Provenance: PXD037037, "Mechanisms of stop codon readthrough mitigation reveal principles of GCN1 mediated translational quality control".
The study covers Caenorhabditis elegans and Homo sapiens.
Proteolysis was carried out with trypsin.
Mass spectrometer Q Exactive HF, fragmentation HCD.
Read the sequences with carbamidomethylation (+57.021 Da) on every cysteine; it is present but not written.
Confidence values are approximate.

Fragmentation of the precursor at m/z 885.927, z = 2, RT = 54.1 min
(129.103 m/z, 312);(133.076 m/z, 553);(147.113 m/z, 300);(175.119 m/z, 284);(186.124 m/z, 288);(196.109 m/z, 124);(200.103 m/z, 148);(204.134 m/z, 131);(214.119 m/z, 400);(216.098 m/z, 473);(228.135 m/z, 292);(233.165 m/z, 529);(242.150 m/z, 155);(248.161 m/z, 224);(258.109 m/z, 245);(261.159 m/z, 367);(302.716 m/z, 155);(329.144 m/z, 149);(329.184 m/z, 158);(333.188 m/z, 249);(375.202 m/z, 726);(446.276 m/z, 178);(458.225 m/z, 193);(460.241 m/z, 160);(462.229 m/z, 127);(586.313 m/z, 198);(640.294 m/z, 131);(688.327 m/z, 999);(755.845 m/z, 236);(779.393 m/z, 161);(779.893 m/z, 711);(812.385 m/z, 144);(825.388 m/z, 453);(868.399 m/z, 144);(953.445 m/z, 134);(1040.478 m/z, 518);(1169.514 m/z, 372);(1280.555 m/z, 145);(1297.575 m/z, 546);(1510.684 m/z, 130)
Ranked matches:
1) FLNVQESQHPEEGTR: 99%
Mods: none; Calculated monoisotopic mass: 1769.8333 Da; Share of listed intensity explained: 65%; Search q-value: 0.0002; Protein match: NCAM (Neural cell adhesion molecule) homolog (ncam-1, Q8MQ86); Residues: 149-163; Order not shown by the fragments: P10-E11, G13-T14
Peak assignments:
(129.103 m/z, 312) = none;(133.076 m/z, 553) = none;(147.113 m/z, 300) = none;(175.119 m/z, 284) = y1;(186.124 m/z, 288) = internal NV-CO;(196.109 m/z, 124) = none;(200.103 m/z, 148) = none;(204.134 m/z, 131) = none;(214.119 m/z, 400) = internal NV;(216.098 m/z, 473) = internal SQ;(228.135 m/z, 292) = internal LN;(233.165 m/z, 529) = a2;(242.150 m/z, 155) = none;(248.161 m/z, 224) = none;(258.109 m/z, 245) = internal QE;(261.159 m/z, 367) = b2;(302.716 m/z, 155) = none;(329.144 m/z, 149) = none;(329.184 m/z, 158) = none;(333.188 m/z, 249) = y3;(375.202 m/z, 726) = b3;(446.276 m/z, 178) = none;(458.225 m/z, 193) = none;(460.241 m/z, 160) = none;(462.229 m/z, 127) = y4;(586.313 m/z, 198) = none;(640.294 m/z, 131) = y11-H2O^2;(688.327 m/z, 999) = y6;(755.845 m/z, 236) = y13^2;(779.393 m/z, 161) = none;(779.893 m/z, 711) = none;(812.385 m/z, 144) = y14^2;(825.388 m/z, 453) = y7;(868.399 m/z, 144) = none;(953.445 m/z, 134) = y8;(1040.478 m/z, 518) = y9;(1169.514 m/z, 372) = y10;(1280.555 m/z, 145) = y11-NH3;(1297.575 m/z, 546) = y11;(1510.684 m/z, 130) = y13